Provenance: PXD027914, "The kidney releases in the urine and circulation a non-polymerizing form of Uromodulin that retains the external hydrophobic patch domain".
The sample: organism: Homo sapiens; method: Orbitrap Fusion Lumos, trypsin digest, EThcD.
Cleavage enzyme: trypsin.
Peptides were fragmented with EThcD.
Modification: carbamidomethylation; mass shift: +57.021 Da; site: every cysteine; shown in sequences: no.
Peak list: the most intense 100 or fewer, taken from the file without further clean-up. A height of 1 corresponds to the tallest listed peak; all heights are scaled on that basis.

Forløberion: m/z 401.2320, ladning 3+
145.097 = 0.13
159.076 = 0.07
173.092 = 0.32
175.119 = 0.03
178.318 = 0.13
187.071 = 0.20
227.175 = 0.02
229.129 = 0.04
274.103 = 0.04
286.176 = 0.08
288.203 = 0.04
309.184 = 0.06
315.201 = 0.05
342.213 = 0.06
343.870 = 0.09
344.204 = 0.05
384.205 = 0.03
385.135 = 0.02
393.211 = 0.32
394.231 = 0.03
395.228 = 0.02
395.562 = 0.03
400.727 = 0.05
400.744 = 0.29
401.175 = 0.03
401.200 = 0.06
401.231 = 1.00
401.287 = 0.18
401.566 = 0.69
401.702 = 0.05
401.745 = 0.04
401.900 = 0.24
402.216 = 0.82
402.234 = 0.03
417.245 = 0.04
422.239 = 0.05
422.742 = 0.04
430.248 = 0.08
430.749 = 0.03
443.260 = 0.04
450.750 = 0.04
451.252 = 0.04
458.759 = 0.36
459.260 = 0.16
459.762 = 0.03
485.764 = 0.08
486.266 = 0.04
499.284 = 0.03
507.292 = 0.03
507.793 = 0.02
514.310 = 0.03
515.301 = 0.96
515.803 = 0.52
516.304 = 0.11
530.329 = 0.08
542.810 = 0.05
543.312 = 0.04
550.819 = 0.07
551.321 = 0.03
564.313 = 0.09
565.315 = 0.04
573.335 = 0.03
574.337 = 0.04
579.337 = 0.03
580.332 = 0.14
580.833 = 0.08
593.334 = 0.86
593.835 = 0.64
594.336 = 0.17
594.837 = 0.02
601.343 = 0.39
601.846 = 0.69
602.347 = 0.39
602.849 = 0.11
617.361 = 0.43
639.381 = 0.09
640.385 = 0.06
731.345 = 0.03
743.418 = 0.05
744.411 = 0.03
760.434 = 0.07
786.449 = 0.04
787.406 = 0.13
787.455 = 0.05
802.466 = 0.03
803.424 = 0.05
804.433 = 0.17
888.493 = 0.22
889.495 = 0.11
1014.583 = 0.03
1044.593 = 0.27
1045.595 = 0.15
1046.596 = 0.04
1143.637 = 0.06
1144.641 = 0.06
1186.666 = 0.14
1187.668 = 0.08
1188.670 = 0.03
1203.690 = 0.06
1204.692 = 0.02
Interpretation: TALGGFVPQRR
Posterior probability: 99%
Modifications: none; Calculated mass: 1200.6727 Da; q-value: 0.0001; Stretches of unproven order: V7-P8
Annotation:
a2: 145.10
b2: 173.09
y1: 175.12
b3: 286.18
z2: 315.20
y9^3: 343.87
y9^3 M+1: 344.20
prec-H2O^3: 395.23
prec-H2O^3 M+1: 395.56
prec^3: 401.23
prec^3 M+1: 401.57
prec^3 M+2: 401.90
prec^3 M+3: 402.23
c5: 417.25
z7^2: 422.24
z7^2 M+1: 422.74
y7^2: 430.25
y7^2 M+1: 430.75
z3: 443.26
z8^2: 450.75
z8^2 M+1: 451.25
y8^2: 458.76
y8^2 M+1: 459.26
y8^2 M+2: 459.76
z9^2: 507.29
z9^2 M+1: 507.79
y9^2: 515.30
y9^2 M+1: 515.80
y9^2 M+2: 516.30
z10^2: 542.81
z10^2 M+1: 543.31
y10^2: 550.82
y10^2 M+1: 551.32
c6: 564.31
c6 M+1: 565.32
prec^2: 601.34
z5: 639.38
z5+H: 640.39
c8: 760.43
z6: 786.45
z6+H: 787.46
y6: 802.47
c9: 888.49
c9 M+1: 889.50
z9+H: 1014.58
c10: 1044.59
c10 M+1: 1045.60
c10 M+2: 1046.60